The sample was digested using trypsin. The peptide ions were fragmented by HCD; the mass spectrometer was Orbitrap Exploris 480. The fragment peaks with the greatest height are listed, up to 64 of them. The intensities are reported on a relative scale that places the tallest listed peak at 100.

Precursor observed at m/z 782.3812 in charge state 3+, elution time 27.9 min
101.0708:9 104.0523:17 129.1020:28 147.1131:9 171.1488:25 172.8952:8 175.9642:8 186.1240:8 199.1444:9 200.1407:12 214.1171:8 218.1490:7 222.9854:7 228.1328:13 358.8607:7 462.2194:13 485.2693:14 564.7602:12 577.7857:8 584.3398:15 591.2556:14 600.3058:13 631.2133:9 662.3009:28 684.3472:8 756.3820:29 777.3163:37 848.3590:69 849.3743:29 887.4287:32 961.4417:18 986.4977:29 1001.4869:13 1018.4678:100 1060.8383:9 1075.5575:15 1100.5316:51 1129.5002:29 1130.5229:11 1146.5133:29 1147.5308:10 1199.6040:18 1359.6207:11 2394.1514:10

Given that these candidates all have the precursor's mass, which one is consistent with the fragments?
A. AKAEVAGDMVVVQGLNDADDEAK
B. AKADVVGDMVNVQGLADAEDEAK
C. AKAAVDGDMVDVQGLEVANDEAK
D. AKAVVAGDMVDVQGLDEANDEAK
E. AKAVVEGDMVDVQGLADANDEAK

(B)

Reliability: confident
Fragment matches: 101.0708 -> Q immonium, 104.0523 -> M immonium, 129.1020 -> y1-H2O, 147.1131 -> y1, 171.1488 -> int. VV-CO, 186.1240 -> int. VN-CO, 199.1444 -> int. VV, 200.1407 -> b2, 214.1171 -> int. VN, 218.1490 -> y2, 228.1328 -> int. VQ, 462.2194 -> y4, 485.2693 -> b5, 564.7602 -> y11-H2O^2+, 584.3398 -> b6, 591.2556 -> y5, 600.3058 -> b12^2+, 662.3009 -> y6, 684.3472 -> b14-NH3^2+, 756.3820 -> b8, 777.3163 -> y7, 848.3590 -> y8, 887.4287 -> b9, 961.4417 -> y9, 986.4977 -> b10, 1018.4678 -> y10, 1100.5316 -> b11, 1129.5002 -> y11-NH3, 1146.5133 -> y11, 1199.6040 -> b12, 1359.6207 -> y13